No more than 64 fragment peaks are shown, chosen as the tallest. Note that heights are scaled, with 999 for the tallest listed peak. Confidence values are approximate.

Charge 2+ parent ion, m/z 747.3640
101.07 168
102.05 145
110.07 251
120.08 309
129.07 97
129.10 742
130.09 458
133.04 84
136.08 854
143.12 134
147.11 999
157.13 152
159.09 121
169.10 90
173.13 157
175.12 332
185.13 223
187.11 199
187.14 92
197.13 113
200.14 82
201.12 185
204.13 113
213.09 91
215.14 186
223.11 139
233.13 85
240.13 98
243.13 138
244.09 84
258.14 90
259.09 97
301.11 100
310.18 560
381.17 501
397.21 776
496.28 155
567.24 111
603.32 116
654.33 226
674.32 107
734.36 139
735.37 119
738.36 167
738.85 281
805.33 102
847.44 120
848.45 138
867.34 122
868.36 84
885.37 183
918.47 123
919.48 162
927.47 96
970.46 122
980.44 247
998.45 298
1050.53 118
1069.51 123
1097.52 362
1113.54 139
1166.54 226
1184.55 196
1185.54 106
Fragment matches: y1 +K 147.11; y2 +Y 310.18; y3 +S 397.21; y4 +V 496.28; y9 927.47; y11++ +H[+57.0215]W 654.33; b2 +WH[+57.0215] 381.17; b3 +W 567.24; b7 885.37; b8 +L 998.45; b9 +V 1097.52; b10 +S 1184.55; y1-H2O 129.10; y1-NH3 130.09; b8-H2O 980.44; b10-H2O 1166.54; a8 970.46; precursor-H2O++ 738.36; precursor-NH3++ 738.85; int. VS-H2O 169.10; int. SL-CO 173.13; int. VS 187.11; int. SL 201.12; int. GSL-H2O 240.13; int. GSL 258.14; imm. H 110.07; imm. Y 136.08; imm. W 159.09
Proposed peptides: {"WH[+57.0215]WSSGSLVSYK": "possible, 50%", "[+57.0215]-WHWSSGSLVSYK": "unlikely, 25%"}
The site of the modification is ambiguous.

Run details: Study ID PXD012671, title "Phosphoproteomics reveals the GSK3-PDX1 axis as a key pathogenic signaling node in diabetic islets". The study's record names Homo sapiens and Mus musculus. Proteolysis: trypsin. Instrument and fragmentation method: Q Exactive, HCD.